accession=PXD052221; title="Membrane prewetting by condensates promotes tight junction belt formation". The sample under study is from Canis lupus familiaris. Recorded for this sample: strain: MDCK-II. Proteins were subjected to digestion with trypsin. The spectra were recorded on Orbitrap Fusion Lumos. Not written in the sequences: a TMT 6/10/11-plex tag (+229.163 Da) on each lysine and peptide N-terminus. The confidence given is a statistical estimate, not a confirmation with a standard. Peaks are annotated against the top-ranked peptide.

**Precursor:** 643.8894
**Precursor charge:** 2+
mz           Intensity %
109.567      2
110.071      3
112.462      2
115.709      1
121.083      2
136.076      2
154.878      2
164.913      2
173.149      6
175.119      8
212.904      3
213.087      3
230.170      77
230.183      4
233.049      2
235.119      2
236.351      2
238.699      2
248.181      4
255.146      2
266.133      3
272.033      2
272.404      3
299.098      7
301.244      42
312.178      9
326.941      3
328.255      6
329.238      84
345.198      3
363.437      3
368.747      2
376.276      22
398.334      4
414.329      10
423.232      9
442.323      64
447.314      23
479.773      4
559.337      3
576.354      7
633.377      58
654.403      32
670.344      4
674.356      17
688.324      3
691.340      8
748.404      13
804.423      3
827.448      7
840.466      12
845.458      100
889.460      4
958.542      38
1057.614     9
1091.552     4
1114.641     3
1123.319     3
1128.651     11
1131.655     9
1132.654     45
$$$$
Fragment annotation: 376.276 -> y1; 447.314 -> y2; 576.354 -> y3; 633.377 -> y4; 748.404 -> y5; 845.458 -> y6; 423.232 -> y6++; 958.542 -> y7; 479.773 -> y7++; 329.238 -> b1; 442.323 -> b2; 654.403 -> b4; 840.466 -> b6; 827.448 -> y6-H2O; 301.244 -> a1; 414.329 -> a2; 213.087 -> PD internal; 230.170 -> cleaved tag
Potential peptides:
1) VLPDGEAK	99%
Modifications: only the fixed ones
Precursor mass error: -0.4 ppm
Cleavages seen: 7 of 7
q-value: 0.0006
Observed mass: 1285.764 Da
Stretches of unproven order: none